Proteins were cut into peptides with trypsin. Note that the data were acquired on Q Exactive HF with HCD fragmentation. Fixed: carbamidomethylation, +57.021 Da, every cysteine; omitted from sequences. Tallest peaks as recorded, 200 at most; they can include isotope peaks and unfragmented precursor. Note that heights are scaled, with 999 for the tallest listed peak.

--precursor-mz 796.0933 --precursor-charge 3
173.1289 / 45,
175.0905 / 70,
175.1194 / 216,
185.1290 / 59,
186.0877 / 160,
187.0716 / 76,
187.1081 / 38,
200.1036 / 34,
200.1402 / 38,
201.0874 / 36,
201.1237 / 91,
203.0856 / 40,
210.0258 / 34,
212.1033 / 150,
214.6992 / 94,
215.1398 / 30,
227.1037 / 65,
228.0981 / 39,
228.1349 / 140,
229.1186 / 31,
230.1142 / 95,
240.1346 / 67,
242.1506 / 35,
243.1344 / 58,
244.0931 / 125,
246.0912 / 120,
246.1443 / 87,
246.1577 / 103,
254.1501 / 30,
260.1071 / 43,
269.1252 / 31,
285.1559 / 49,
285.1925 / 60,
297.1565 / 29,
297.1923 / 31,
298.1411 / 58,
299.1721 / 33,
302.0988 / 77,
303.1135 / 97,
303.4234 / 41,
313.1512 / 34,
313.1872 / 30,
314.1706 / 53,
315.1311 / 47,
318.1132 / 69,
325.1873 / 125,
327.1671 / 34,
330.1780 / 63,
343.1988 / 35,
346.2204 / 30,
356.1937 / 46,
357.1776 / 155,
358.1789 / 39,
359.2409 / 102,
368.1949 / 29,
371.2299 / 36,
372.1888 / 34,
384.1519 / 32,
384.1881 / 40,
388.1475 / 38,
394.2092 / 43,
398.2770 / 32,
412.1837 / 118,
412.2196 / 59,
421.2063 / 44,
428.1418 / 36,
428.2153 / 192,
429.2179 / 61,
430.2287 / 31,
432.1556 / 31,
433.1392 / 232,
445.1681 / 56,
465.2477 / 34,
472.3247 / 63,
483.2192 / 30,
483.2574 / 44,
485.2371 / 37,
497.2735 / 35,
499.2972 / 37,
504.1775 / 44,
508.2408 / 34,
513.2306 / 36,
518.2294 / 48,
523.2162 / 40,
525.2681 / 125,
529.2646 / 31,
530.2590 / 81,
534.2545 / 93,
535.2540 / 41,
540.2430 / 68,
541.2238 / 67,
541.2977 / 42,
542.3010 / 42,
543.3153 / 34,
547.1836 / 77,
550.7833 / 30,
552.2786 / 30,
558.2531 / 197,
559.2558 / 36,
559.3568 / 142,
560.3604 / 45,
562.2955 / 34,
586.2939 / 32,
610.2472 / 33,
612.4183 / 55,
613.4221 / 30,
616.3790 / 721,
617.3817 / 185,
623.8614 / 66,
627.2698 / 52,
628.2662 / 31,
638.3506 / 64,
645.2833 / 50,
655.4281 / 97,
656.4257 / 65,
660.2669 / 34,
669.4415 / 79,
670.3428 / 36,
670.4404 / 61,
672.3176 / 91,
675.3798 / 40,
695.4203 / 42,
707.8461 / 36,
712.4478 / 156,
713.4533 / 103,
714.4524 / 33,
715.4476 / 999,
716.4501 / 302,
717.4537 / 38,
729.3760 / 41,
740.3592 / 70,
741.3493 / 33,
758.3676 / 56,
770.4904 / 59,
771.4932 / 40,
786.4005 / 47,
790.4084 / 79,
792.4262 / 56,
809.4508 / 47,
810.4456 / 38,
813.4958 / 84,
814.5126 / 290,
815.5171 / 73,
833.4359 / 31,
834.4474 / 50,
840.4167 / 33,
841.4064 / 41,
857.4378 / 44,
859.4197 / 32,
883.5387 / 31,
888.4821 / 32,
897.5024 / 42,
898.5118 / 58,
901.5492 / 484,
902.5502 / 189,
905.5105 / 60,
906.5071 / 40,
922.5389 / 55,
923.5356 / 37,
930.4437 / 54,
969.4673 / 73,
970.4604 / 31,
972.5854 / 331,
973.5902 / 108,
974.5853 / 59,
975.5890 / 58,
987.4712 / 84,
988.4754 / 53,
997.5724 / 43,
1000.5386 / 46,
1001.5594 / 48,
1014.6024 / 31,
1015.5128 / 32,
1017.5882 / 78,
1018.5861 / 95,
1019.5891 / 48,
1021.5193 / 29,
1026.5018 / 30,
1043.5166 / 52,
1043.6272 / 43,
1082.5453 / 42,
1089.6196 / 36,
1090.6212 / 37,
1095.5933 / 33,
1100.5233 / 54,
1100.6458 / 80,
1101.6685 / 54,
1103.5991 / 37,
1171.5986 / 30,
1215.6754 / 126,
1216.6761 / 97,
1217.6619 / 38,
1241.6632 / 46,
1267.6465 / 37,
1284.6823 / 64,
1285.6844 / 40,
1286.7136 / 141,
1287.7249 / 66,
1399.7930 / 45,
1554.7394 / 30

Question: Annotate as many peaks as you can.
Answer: 173.13 -> internal IS-28; 175.12 -> y1; 185.13 -> internal IA; 186.09 -> b2; 187.07 -> internal AD; 187.11 -> internal SV; 200.10 -> internal GAA; 201.12 -> internal IS; 212.10 -> internal TQ-18; 215.14 -> internal LT; 230.11 -> internal TQ; 242.15 -> internal QI; 244.09 -> internal ADG; 246.16 -> y2; 313.19 -> internal QIA; 315.13 -> internal ADGA; 325.19 -> internal LTQ-18; 343.20 -> internal LTQ; 357.18 -> internal IADG; 358.18 -> internal IADG M+1; 359.24 -> y3; 371.23 -> internal GISL; 388.15 -> b4; 428.14 -> b5-17; 428.22 -> internal QIAD; 429.22 -> internal QIAD M+1; 430.23 -> internal SLTQ; 445.17 -> b5; 472.32 -> y4; 530.26 -> a6; 540.24 -> b6-18; 541.22 -> b6-17; 558.25 -> b6; 559.26 -> b6 M+1; 559.36 -> y5; 560.36 -> y5 M+1; 616.38 -> y6; 617.38 -> y6 M+1; 627.27 -> b7-18; 645.28 -> b7; 715.45 -> y7; 716.45 -> y7 M+1; 717.45 -> y7 M+2; 740.36 -> b8-18; 741.35 -> b8-17; 758.37 -> b8; 814.51 -> y8; 815.52 -> y8 M+1; 841.41 -> b9-18; 859.42 -> b9; 883.54 -> y9-18; 901.55 -> y9; 902.55 -> y9 M+1; 969.47 -> b10-18; 972.59 -> y10; 973.59 -> y10 M+1; 974.59 -> y10 M+2; 975.59 -> y10 M+3; 987.47 -> b10; 988.48 -> b10 M+1; 1043.63 -> y11; 1082.55 -> b11-18; 1100.65 -> y12; 1171.60 -> b12; 1215.68 -> y13; 1216.68 -> y13 M+1; 1286.71 -> y14; 1287.72 -> y14 M+1; 1399.79 -> y15; 1554.74 -> b17-18

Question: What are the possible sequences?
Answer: NASDGISLTQIADGAASVVGSLLAR, 99%